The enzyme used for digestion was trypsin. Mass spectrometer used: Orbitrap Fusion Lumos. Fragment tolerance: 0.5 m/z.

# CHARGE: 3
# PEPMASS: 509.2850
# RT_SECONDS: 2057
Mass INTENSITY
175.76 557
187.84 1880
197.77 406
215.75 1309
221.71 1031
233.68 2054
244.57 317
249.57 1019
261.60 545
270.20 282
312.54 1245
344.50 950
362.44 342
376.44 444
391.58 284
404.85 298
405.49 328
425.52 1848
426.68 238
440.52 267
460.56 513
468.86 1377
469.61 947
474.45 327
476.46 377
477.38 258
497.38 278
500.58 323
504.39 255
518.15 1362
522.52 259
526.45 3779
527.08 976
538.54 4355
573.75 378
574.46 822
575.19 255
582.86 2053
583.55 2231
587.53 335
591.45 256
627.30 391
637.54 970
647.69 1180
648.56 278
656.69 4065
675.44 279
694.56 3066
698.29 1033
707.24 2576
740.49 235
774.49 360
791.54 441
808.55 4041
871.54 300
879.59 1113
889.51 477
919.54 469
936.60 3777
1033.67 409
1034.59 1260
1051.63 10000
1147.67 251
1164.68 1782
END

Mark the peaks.
b3 at 362.44, y7^2 at 404.85, y3 at 425.52, y3 13C at 426.68, y8^2 at 440.52, y9^2 at 468.86, y10^2 at 526.45, y4 at 538.54, y11^2 at 582.86, y5 at 637.54, y12-H2O^2 at 647.69, y12^2 at 656.69, y6 at 694.56, y13^2 at 707.24, y7-NH3 at 791.54, y7 at 808.55, b9-H2O at 871.54, y8 at 879.59, b9 at 889.51, y9 at 936.60, y10-H2O at 1033.67, y10-NH3 at 1034.59, y10 at 1051.63, y11-NH3 at 1147.67, y11 at 1164.68

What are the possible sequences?
ITFIDGANGVLLHR
Est. probability: 90%

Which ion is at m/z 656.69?
m/z 656.69: y12^2, the last 12 residues (FIDGANGVLLHR), charge 2+.

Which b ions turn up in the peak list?
b3 and b9.

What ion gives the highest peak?
m/z 1051.63 is identified as y10, representing the last 10 residues (DGANGVLLHR), charge 1+.

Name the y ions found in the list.
y3, y4, y5, y6, y7, y8, y9, y10, y11, y12 and y13.